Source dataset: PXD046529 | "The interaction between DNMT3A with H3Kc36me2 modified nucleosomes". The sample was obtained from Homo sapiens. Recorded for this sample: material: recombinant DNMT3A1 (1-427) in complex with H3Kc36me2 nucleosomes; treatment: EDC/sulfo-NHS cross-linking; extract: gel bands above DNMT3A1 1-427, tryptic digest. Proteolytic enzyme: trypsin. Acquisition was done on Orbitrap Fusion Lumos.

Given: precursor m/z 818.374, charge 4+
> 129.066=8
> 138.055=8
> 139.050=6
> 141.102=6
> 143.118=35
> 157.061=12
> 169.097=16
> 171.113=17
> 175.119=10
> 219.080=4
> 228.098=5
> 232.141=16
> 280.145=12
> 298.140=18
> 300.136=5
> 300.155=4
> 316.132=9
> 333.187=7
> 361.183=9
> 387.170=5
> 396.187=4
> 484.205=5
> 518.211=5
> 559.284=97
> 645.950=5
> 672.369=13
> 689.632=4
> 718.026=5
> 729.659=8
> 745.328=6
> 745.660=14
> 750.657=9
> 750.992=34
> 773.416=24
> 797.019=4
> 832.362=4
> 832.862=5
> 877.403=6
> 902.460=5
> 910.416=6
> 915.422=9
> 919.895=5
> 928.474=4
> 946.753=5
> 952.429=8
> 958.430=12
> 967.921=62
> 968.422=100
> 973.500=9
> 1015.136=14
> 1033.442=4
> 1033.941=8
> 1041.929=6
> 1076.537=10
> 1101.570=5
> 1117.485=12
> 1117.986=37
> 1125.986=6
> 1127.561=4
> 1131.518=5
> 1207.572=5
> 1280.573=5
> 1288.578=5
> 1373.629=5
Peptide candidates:
* [+42.0106]-GGAPAEGEGAAETLPEASRAVENGC[+57.0215]C[+57.0215]TPKEGR: 35%
Interpreted peaks: y(1) = 175.12 | y(2) = 232.14 | y(3) = 361.18 | y(26)++ = 1373.63 | y(29)+++ = 1015.14 | b(2) = 157.06 | b(3) = 228.10 | b(5) = 396.19 | y(17)-NH3++ = 952.43 | y(22)-H2O++ = 1207.57 | b(2)-H2O = 139.05 | a(2) = 129.07